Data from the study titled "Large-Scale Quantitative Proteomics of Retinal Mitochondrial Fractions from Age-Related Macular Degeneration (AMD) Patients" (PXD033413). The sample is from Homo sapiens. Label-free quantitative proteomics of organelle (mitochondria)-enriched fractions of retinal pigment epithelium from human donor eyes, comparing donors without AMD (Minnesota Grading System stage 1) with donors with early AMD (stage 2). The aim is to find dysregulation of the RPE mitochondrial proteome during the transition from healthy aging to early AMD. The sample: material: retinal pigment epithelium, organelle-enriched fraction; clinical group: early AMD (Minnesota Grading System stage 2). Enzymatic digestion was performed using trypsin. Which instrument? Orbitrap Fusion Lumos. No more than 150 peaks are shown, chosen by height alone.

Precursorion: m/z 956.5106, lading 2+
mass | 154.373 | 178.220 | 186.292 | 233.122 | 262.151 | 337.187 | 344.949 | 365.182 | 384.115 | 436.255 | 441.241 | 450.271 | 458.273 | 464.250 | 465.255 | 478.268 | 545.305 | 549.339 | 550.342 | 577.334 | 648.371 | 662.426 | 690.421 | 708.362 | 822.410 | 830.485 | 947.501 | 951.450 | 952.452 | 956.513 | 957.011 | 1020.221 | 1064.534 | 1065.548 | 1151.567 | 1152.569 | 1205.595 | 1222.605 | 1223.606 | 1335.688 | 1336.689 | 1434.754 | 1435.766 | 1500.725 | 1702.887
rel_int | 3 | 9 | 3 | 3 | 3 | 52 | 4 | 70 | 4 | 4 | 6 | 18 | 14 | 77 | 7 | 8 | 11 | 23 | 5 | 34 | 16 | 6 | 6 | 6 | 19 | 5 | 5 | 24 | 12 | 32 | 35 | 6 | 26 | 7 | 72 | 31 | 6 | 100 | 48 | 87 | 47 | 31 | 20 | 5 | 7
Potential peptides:
1) LPN[Ammonia-loss]GLVIASLENYSPVSR (prob. 0.70)
Precursor neutral mass: 1911.007 Da
Marked peaks: {"262.15": "y2", "337.19": "a4", "365.18": "b4", "441.24": "y4-NH3", "450.27": "a5", "458.27": "y4", "464.25": "int(PN[Ammonia-loss]GLV)", "465.26": "int(PN[Ammonia-loss]GLV) iso1", "478.27": "b5", "545.31": "y5", "549.34": "a6", "550.34": "a6 iso1", "577.33": "b6", "662.43": "a7", "690.42": "b7", "708.36": "y6", "822.41": "y7", "830.49": "b9-H2O", "947.50": "parent-H2O 2+", "951.45": "y8", "952.45": "y8 iso1", "956.51": "parent 2+", "957.01": "parent 2+ iso1", "1064.53": "y9", "1151.57": "y10", "1152.57": "y10 iso1", "1205.60": "y11-NH3", "1222.61": "y11", "1223.61": "y11 iso1", "1335.69": "y12", "1336.69": "y12 iso1", "1434.75": "y13", "1435.77": "y13 iso1"}